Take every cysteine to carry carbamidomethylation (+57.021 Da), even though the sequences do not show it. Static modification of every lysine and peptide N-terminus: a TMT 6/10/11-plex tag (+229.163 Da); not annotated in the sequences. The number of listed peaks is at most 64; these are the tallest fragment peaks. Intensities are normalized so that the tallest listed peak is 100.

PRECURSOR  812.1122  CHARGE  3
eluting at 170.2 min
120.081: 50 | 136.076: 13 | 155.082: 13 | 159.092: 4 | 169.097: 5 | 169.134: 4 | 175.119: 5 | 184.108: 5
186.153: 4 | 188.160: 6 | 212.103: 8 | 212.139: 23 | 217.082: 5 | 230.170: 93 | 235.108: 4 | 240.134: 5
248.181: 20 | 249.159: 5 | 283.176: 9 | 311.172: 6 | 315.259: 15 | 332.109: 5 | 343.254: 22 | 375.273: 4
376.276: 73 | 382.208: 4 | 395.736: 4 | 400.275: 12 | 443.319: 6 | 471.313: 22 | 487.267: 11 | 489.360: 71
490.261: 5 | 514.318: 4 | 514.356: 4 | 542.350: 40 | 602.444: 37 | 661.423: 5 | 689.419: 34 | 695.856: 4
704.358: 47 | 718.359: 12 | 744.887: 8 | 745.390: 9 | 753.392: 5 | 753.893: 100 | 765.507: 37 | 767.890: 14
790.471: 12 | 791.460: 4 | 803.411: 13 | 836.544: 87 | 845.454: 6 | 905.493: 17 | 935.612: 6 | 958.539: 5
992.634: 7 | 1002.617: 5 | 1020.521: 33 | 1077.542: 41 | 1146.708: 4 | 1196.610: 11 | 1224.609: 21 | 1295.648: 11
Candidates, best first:
1. IGAAFTDDGFAM(+15.99)GVAYILK [fairly confident]
Chemical formula: C107[13C]8H178N22[15N]2O31S
Organism: Homo sapiens
Measured neutral mass: 2433.315 Da
Ions assigned: 230.170 -> tag ion | 836.544 -> y5+ | 376.276 -> y1+ | 489.360 -> y2+ | 120.081 -> imm F | 1077.542 -> b9+ | 542.350 -> b4+ | 602.444 -> y3+ | 765.507 -> y4+ | 689.419 -> b5+ | 1020.521 -> b8+ | 343.254 -> b1+ | 471.313 -> b3+ | 1224.609 -> b10+ | 905.493 -> b7+ | 315.259 -> a1+ | 136.076 -> imm Y | 400.275 -> b2+ | 790.471 -> b6+ | 1196.610 -> a10+ | 1295.648 -> b11+ | 992.634 -> y7+ | 443.319 -> a3+ | 935.612 -> y6+ | 332.109 -> internal TDD | 661.423 -> a5+ | 217.082 -> internal TD | 1146.708 -> y9-CH4SO+ | 235.108 -> internal AY | 514.356 -> a4+

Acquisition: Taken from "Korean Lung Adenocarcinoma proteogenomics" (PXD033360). The sample analysed here came from Homo sapiens. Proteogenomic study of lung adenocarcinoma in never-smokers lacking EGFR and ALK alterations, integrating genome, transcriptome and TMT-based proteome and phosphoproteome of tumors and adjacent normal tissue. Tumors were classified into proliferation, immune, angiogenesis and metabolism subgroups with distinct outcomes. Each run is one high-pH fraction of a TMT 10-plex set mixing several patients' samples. Conditions of this sample: material: lung tissue; clinical group: never-smoker lung adenocarcinoma without EGFR or ALK alteration; extract: tryptic peptides, high-pH reversed-phase fraction, global proteome; fraction: 21. Proteins were proteolysed with trypsin. The fragmentation method was HCD, and the measurements were made on Q Exactive.